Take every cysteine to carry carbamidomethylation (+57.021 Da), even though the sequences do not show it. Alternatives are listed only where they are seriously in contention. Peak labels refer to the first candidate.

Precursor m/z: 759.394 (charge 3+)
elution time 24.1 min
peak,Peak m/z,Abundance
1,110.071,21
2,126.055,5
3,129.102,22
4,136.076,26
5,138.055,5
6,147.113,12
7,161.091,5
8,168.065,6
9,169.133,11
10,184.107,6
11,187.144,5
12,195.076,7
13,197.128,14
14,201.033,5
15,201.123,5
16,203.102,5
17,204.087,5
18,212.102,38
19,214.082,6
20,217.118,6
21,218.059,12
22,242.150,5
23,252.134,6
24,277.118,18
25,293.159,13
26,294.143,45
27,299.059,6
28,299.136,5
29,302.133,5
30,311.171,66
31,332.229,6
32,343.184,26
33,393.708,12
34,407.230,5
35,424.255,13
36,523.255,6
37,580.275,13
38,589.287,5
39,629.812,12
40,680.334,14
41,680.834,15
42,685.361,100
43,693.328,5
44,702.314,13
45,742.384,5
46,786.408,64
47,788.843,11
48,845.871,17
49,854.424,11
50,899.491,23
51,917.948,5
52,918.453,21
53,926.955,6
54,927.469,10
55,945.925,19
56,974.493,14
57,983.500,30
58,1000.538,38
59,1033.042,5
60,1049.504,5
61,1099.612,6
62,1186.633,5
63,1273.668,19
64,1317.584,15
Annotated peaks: 217.12: y2; 685.36: y6; 343.18: y6++; 786.41: y7; 393.71: y7++; 899.49: y8; 1000.54: y9; 1099.61: y10; 1186.63: y11; 1273.67: y12; 926.96: y17++; 983.50: y18++; 1033.04: y19++; 212.10: b2; 311.17: b3; 424.26: b4; 589.29: b11++; 854.42: y16-NH3++; 917.95: y17-H2O++; 918.45: y17-NH3++; 974.49: y18-H2O++; 195.08: b2-NH3; 293.16: b3-H2O; 294.14: b3-NH3; 407.23: b4-NH3; 580.28: b11-H2O++; 629.81: b12-H2O++; 680.33: b13-H2O++; 184.11: a2; 169.13: internal PV-CO; 197.13: internal PV; 201.12: internal VT; 242.15: internal LQ; 110.07: imm H; 680.83: b13-H2O++ 13C
Peptide call: NPVLQQDAHSSVTITPQRSPT 0.99
Mods: none
Formula: C96H158N30O34
Observed mass: 2275.160 Da
Stretches of unproven order: N1-P2, Q5-H9, P16-S19, P20-T21

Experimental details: The sample under study is from Homo sapiens. Conditions of this sample: material: urine; clinical group: healthy; extract: protein fraction (ultrafiltration retentate, digested); fraction: fraction 6; method: LC-MS/MS, Q Exactive. Fragmentation technique: HCD.